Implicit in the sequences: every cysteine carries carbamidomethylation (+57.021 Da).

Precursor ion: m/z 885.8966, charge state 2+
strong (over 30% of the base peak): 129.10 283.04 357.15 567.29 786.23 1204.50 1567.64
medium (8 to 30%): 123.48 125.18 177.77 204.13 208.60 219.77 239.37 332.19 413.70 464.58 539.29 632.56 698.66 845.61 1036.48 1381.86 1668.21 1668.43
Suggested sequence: [Formyl]-RGDPIPEGWGCDAQGK
Confidence: low, 40%
Runners-up: anything else, low, 60%
Explained peaks:
ion	m/z
b3	357.15
b5	567.29
y11	1204.50
b14	1567.64
y1-H2O	129.10
y2	204.13
y3	332.19
a5	539.29
b9	1036.48

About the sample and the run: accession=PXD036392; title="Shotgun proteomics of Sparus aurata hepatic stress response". This sample is of Sparus aurata origin. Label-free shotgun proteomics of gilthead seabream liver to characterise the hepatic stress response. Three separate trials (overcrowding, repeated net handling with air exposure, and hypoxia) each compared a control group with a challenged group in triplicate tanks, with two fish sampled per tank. Protease used: trypsin. The measurements were made on Q Exactive.